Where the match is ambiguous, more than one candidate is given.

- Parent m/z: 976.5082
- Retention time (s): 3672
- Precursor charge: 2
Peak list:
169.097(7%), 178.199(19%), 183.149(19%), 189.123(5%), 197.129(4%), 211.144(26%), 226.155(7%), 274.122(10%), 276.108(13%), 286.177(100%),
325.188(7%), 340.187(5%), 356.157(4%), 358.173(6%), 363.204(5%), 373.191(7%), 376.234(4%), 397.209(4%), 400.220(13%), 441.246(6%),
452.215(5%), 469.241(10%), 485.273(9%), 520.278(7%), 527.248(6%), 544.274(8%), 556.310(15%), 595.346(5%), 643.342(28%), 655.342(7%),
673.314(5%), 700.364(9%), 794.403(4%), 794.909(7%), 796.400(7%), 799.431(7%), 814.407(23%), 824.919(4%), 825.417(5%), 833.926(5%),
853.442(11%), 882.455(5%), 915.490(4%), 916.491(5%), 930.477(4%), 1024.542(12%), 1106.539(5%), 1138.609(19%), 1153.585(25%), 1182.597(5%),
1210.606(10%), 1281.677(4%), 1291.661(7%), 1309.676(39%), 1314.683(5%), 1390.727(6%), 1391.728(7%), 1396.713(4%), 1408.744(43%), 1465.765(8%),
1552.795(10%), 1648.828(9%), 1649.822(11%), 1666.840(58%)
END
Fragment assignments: 189.12 (y2 +LG), 286.18 (y3 +P), 400.22 (y4 +N), 544.27 (y6 +GS), 643.34 (y7 +V), 799.43 (y9 +GV), 1138.61 (y12 +PLE), 1396.71 (y15 +GSN), 485.27 (b5), 556.31 (b6 +A), 700.36 (b8 +GS), 814.41 (b9 +N), 1024.54 (b11 +PL), 1153.59 (b12 +E), 1210.61 (b13 +G), 1309.68 (b14 +V), 655.34 (b14++), 1408.74 (b15 +V), 1465.77 (b16 +G), 1552.80 (b17 +S), 1666.84 (b18 +N), 833.93 (b18++), 882.46 (b19++ +P), 469.24 (y5-H2O), 527.25 (y6-NH3), 796.40 (b9-H2O), 1291.66 (b14-H2O), 1390.73 (b15-H2O), 1391.73 (b15-NH3), 1648.83 (b18-H2O), 1649.82 (b18-NH3), 824.92 (b18-H2O++), 825.42 (b18-NH3++), 930.48 (b20-NH3++), 1281.68 (a14), 183.15 (internal-PL-CO), 211.14 (internal-PL), 325.19 (internal-NPL), 340.19 (internal-PLE), 356.16 (internal-GSNP), 358.17 (internal-VGSN), 397.21 (internal-PLEG), 595.35 (internal-PLEGVV)
Candidate peptides:
1) GAKDLAGSNPLEGVVGSNPLG | 99%
Monoisotopic mass: 1951.0011 Da | Intensity explained: 81% | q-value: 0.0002 | Protein's organism: Physcomitrium patens | Observed mass: 1951.002 Da | Stretches of unproven order: G1-L5, G7-S8, P10-L11, L20-G21

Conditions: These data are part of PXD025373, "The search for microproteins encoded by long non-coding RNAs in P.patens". The sample comes from Physcomitrium patens. The analysis was done without digesting the sample with a protease. MS instrument: Q Exactive HF | fragmentation: HCD.